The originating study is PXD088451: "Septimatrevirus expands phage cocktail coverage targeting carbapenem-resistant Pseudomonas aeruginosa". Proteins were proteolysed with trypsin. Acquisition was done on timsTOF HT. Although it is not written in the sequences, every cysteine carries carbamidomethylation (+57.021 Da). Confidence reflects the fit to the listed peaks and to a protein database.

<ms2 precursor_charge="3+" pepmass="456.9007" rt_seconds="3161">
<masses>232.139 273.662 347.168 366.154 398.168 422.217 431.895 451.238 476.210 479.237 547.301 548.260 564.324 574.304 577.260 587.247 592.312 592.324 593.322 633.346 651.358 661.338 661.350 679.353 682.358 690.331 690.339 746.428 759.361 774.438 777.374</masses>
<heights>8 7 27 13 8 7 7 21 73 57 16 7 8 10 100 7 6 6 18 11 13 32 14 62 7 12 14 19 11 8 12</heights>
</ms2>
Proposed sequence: GGHNLLSLTEN[Deamidated]GR
P(correct): 0.98
Runners-up: none in contention
Modifications: deamidation on N11
Calculated mass: 1367.6793 Da
Error: +0.7 ppm
Backbone bonds with an ion: 8 of 12
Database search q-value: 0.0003
Residues the ladder does not order: G1-N4, G12-R13
Explained peaks:
ion	m/z
y2	232.139
y3	347.168
b4	366.154
internal GHNL	422.217
a5	451.238
y4	476.210
b5	479.237
a6	564.324
b6-H2O	574.304
y5	577.260
b6	592.324
a7	651.358
b7-H2O	661.338
b7	679.353
y6	690.339
y7-H2O	759.361
y7	777.374